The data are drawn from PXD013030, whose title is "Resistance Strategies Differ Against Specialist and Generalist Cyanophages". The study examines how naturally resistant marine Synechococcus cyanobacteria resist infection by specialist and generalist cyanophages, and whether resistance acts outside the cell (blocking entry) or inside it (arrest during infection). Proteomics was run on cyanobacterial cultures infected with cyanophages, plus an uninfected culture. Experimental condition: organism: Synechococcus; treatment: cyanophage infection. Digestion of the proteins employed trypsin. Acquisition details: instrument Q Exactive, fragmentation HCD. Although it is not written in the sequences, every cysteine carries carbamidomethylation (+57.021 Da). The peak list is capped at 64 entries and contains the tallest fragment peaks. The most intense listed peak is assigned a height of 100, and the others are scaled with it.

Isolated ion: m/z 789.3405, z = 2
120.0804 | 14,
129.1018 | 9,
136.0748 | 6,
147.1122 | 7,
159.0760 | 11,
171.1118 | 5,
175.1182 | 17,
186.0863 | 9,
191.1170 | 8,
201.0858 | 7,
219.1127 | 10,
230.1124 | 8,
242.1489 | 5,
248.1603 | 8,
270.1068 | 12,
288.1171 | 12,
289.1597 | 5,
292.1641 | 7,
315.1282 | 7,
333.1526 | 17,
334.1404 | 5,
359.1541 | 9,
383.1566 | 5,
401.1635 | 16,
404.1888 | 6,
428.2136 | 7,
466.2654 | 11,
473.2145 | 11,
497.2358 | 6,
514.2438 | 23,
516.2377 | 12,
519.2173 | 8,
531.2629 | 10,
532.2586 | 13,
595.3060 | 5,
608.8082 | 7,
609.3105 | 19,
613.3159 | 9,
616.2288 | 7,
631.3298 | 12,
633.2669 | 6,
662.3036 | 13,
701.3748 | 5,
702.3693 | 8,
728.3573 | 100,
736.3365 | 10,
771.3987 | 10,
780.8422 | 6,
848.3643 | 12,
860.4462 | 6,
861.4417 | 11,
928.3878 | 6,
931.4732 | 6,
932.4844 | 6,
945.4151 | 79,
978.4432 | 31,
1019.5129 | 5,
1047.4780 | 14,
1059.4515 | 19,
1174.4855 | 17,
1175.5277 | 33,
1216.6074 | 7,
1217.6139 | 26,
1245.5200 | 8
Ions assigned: y(1) 175.1182, y(2) 289.1597, y(4) 531.2629, y(5) 662.3036, y(7) 848.3643, y(8) 945.4151, y(8) 2+ 473.2145, y(9) 1059.4515, y(10) 1174.4855, y(11) 1245.5200, b(2) 219.1127, b(3) 333.1526, b(4) 404.1888, b(5) 519.2173, b(6) 633.2669, y(4)-NH3 514.2438, y(8)-NH3 928.3878, b(6)-NH3 616.2288, a(2) 191.1170, precursor-NH3 2+ 780.8422, immonium F 120.0804
Top candidate: AFNADNPGEMNQNR [0.99]
Precursor mass error: -1.5 ppm
Share of listed intensity explained: 36%
Bond coverage: 10 of 13
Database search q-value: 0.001